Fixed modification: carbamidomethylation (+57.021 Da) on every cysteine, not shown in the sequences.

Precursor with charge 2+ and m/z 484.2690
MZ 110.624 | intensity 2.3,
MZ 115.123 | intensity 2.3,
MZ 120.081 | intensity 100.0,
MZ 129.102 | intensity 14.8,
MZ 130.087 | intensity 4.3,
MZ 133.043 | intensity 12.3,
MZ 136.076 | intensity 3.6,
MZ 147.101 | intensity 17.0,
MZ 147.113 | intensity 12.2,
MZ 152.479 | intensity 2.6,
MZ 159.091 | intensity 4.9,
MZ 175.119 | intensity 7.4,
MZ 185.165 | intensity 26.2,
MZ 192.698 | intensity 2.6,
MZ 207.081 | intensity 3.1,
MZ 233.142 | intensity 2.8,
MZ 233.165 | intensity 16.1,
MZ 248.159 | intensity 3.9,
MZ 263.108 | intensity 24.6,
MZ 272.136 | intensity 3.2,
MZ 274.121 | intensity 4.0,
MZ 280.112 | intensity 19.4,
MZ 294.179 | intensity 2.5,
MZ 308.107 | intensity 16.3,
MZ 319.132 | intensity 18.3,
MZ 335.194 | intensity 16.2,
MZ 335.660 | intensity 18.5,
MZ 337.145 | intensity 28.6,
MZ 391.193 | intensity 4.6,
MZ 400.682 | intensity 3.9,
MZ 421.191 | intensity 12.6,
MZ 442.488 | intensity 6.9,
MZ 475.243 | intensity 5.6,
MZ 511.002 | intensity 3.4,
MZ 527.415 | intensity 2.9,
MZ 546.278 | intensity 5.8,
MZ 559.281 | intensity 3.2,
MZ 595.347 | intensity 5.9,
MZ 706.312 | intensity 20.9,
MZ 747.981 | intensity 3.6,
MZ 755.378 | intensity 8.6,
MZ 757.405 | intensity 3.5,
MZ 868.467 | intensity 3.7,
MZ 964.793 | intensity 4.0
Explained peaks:
120.081: immonium F
185.165: a(2)
335.194: y(3)
129.102: y(1)-H2O
133.043: immonium C(cam)
147.113: y(1)
755.378: y(6)
595.347: y(5)
130.087: y(1)-NH3
248.159: y(2)
868.467: y(7)
Interpretation: VLCFISTK
Posterior probability: 99%
Theoretical neutral mass: 966.5208 Da
Precursor mass error: +2.7 ppm
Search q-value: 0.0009
Likely co-fragmented peptide: LFCAWNR [z=2] - y(1) 175.119, b(3) 421.191, y(3) 475.243, y(4) 546.278, y(5) 706.312

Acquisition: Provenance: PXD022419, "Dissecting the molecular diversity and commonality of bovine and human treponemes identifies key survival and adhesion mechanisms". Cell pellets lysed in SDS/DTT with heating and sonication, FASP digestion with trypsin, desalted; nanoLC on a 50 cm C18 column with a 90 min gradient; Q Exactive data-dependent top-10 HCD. The sample: material: cell pellet. enzyme=trypsin. Tandem mass spectra were obtained on Q Exactive.